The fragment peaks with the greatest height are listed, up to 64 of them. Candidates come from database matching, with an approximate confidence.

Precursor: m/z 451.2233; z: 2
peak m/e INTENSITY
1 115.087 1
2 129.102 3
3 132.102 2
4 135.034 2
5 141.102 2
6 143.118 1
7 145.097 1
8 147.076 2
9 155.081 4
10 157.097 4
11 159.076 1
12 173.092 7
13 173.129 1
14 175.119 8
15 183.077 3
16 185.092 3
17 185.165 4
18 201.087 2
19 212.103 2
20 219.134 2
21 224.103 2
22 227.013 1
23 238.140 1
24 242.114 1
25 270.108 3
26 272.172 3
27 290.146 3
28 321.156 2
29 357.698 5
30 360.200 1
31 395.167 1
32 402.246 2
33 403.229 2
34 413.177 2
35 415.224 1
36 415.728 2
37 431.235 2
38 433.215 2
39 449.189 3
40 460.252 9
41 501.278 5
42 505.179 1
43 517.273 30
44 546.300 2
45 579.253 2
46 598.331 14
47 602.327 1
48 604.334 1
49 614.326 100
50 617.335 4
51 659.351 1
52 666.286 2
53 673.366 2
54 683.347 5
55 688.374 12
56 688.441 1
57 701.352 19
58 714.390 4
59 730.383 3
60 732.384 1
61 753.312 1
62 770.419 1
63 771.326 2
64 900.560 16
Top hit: EASPGGLDR, probability 99%
Explained intensity: 62%; Protein: Sodium-coupled neutral amino acid transporter 7 (SLC38A7, Q9NVC3); Neutral mass: 900.432 Da
Explained peaks: y6+ (614.326), y5+ (517.273), y7+ (701.352), y4+ (460.252), y1+ (175.119), a2+ (173.092), y7-H2O+ (683.347), int(SP-CO) (157.097), int(PG) (155.081), b2-H2O+ (183.077), int(SP) (185.092), b3-H2O+ (270.108), y2+ (290.146), b2+ (201.087), int(SPG-H2O) (224.103), y3+ (403.229), int(PGG) (212.103), int(SPG) (242.114), int(AS) (159.076)

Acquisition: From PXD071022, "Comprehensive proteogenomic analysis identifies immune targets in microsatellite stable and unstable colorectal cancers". Organism(s): Homo sapiens. Sample conditions: material: primary tumor tissue (colon); clinical group: colorectal adenocarcinoma; extract: HLA class I peptides (W6/32 immunoprecipitation). The experiment did not involve protease digestion of the sample. Recorded on Orbitrap Ascend.